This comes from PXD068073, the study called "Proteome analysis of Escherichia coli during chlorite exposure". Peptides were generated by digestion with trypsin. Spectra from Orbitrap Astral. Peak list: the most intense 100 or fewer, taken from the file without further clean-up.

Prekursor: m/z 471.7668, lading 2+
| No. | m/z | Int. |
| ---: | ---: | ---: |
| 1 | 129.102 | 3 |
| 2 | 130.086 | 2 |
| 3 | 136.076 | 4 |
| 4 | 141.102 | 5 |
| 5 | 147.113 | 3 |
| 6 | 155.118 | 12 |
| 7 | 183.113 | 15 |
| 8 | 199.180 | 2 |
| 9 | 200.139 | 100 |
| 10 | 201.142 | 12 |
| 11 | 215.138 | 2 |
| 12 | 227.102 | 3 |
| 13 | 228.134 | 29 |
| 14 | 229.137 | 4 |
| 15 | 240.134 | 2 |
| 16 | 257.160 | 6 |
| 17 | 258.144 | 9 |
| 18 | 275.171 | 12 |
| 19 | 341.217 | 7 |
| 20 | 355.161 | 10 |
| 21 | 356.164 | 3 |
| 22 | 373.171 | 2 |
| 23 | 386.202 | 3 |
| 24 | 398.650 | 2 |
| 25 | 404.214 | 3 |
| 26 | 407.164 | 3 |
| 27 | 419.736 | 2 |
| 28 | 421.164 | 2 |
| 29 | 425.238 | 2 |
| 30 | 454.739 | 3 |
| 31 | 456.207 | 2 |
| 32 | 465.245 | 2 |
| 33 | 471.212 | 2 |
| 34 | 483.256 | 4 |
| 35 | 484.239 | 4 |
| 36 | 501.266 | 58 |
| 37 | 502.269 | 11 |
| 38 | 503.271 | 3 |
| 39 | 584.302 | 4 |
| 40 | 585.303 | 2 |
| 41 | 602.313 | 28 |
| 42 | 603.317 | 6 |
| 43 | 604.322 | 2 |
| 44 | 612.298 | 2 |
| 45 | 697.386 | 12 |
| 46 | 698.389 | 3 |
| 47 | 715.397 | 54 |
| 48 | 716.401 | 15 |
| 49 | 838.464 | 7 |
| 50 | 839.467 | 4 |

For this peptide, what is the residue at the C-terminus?
Lysine, i.e. K.

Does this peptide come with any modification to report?
Negative.

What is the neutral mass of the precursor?
By the relation M = (m/z − 1.00728) × 2, M is 941.519 Da.

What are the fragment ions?
y1 at 147.113, y2 at 275.171, y3 at 404.214, y4 at 501.266, y5 at 602.313, y6 at 715.397, b2 at 228.134, b3 at 341.217, y1-H2O at 129.102, y1-NH3 at 130.086, y2-H2O at 257.160, y2-NH3 at 258.144, y3-H2O at 386.202, y4-H2O at 483.256, y4-NH3 at 484.239, y5-H2O at 584.302, y6-H2O at 697.386, b4-NH3 at 425.238, a2 at 200.139, internal-LT at 215.138, internal-PE at 227.102, internal-PEQ at 355.161, internal-TPEQ at 456.207, a2 iso1 at 201.142, b2 iso1 at 229.137, internal-PEQ iso1 at 356.164, y4 iso1 at 502.269, y4 iso2 at 503.271, y5-H2O iso1 at 585.303, y5 iso1 at 603.317, y5 iso2 at 604.322, y6-H2O iso1 at 698.389, y6 iso1 at 716.401

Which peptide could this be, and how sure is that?
NILTPEQK
Est. probability: 99%
Other possibilities: none found

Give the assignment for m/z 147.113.
m/z 147.113 is labelled y1, which refers to the last residue (K), charge 1+.

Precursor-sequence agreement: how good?
The calculated value is m/z 471.7664, and the resulting error is +0.9 ppm.